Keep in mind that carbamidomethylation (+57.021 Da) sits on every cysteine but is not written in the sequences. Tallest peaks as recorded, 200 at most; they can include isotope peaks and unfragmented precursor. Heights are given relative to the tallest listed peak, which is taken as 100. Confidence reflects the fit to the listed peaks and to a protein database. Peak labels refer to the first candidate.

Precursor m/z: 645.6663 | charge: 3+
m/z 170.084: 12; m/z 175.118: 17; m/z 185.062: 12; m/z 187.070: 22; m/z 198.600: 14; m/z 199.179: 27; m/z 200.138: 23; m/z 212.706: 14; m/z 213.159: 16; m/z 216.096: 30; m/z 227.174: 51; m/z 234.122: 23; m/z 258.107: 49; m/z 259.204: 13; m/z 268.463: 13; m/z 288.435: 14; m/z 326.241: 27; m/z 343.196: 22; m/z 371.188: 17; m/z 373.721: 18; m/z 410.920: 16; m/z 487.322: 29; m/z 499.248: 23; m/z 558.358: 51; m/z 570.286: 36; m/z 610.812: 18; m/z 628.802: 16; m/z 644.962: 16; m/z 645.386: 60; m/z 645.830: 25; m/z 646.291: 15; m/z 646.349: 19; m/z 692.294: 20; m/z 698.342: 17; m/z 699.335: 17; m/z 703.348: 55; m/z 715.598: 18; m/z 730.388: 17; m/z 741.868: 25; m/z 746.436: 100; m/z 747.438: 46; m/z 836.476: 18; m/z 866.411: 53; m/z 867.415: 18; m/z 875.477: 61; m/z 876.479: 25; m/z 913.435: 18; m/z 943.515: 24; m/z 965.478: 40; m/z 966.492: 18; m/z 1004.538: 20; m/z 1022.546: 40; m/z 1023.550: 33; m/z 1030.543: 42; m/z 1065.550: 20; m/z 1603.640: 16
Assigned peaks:
746.436,y7
875.477,y8
558.358,y5
258.107,b3
747.438,y7 M+1
1022.546,y9
570.286,b6
1023.550,y9 M+1
216.096,int. SQ
487.322,y4
876.479,y8 M+1
499.248,b5
187.070,b2
343.196,a4
1004.538,y9-18
610.812,y11-17(2+)
373.721,y7(2+)
913.435,b10
698.342,b8
371.188,b4
Putative peptide: ADALQAGASQFETSAAK(fo)LK
Match probability: 80%
Runners-up: ADALQAGASQFETSAAKLK(fo) (10%)
Localization is not certain.

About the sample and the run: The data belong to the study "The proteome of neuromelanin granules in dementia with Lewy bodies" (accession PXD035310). The analysed material came from Homo sapiens. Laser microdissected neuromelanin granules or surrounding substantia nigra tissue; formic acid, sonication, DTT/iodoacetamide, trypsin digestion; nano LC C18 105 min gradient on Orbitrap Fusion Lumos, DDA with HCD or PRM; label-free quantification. Proteolysis was carried out with trypsin. Measured on Orbitrap Fusion Lumos (HCD).